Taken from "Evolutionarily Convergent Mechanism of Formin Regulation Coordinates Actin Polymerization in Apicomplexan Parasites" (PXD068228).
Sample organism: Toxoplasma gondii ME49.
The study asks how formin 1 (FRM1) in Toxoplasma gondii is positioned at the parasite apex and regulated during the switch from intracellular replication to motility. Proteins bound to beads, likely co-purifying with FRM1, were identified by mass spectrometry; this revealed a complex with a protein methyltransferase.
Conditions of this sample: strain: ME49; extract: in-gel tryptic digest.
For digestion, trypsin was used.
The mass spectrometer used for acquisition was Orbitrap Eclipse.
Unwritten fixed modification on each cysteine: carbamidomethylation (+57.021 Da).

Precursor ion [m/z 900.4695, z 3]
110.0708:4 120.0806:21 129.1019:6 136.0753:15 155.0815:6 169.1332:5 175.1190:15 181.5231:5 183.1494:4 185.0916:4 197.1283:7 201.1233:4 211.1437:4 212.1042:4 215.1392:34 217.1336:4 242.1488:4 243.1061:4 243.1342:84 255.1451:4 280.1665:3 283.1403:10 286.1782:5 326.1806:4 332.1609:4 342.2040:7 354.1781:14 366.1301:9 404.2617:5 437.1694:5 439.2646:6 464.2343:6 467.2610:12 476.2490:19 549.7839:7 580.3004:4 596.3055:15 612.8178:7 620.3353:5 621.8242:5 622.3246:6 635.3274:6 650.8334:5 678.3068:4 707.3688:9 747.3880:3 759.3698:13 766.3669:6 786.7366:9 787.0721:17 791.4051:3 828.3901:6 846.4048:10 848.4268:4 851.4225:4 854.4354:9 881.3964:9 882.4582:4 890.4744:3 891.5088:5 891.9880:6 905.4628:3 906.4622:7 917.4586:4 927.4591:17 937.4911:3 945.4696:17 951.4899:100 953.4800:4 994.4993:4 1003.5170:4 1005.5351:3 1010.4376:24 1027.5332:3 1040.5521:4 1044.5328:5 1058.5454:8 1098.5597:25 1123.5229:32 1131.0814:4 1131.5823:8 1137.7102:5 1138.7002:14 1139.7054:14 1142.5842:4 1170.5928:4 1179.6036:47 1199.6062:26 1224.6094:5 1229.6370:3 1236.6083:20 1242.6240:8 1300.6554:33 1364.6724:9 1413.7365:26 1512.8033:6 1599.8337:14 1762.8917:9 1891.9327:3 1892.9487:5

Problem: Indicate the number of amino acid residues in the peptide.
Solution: 25 amino acid residues.

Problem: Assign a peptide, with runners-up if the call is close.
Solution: LEVPGGAALEYSVLTTFPFSSETKR
Conf.: 99%

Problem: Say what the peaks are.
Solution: 120.0806 is F immonium, 136.0753 is Y immonium, 155.0815 is int. PG, 169.1332 is int. VP-CO, 175.1190 is y1, 197.1283 is int. VP, 212.1042 is int. PGG, 215.1392 is a2, 243.1342 is b2, 283.1403 is int. PGGA, 332.1609 is int. PFS, 342.2040 is b3, 354.1781 is int. PGGAA, 404.2617 is y3, 467.2610 is int. PGGAAL, 476.2490 is y8²⁺, 549.7839 is y9²⁺, 620.3353 is y5, 650.8334 is y11²⁺, 707.3688 is y6, 786.7366 is y22³⁺, 787.0721 is y22³⁺ isotope, 854.4354 is y7, 937.4911 is b10, 951.4899 is y8, 994.4993 is y17-NH3²⁺, 1098.5597 is y9, 1131.0814 is y21²⁺, 1131.5823 is y21²⁺ isotope, 1170.5928 is y22-H2O²⁺, 1179.6036 is y22²⁺, 1199.6062 is y10, 1300.6554 is y11, 1413.7365 is y12, 1512.8033 is y13, 1599.8337 is y14, 1762.8917 is y15, 1891.9327 is y16, 1892.9487 is y16 isotope